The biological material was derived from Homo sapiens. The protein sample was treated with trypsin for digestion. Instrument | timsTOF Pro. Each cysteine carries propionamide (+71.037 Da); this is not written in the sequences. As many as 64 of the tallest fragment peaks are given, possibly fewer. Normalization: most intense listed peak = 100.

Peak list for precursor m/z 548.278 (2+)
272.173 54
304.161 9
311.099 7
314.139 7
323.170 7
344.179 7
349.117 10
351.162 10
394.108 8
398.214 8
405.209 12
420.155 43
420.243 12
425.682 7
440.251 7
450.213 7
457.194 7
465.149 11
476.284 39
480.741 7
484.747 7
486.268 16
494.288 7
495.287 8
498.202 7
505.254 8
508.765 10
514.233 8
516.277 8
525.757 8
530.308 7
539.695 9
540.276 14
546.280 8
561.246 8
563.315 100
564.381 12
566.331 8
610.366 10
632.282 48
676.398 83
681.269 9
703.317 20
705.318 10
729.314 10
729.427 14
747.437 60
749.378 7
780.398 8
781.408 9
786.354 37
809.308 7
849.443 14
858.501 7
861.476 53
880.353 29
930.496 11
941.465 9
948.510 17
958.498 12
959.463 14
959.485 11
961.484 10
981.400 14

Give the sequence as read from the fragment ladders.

The precursor is at m/z 548.278, its charge is 2+, and its neutral mass is 1094.541 Da.

y ladder, read from the C-terminal end, beginning with water plus a proton (19.018):
y? 476.284: +457.266 = a gap, left open
y? 563.315: +87.031 = S
y? 676.398: +113.083 = L/I
y? 747.437: +71.039 = A
y? 861.476: +114.039 = N
y? 948.510: +87.034 = S
Remaining mass between the last y ion and MH+: 147.04 = M(+15.99)

b series, N-terminal residue first, counted from a proton (1.007):
b? 349.117: +348.110 = a gap consistent with C(+71.04) + C(+71.04)
b? 420.155: +71.038 = A

The steps fix M[+15.9949]SNALS<457.266>, where a mass stands for residues that they leave open. Leu and Ile weigh the same, so both are written L.

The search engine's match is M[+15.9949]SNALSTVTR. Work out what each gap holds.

- TVTR: calculated 457.265, observed 457.266
Whole peptide: calculated 1094.539 Da, measured 1094.541.

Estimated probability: 99%
Ion assignments: 476.284 (y4), 563.315 (y5), 676.398 (y6), 747.437 (y7), 861.476 (y8), 948.510 (y9), 349.117 (b3), 420.155 (b4), 729.427 (y7-H2O), 930.496 (y9-H2O), 516.277 (parent-CH4SO++)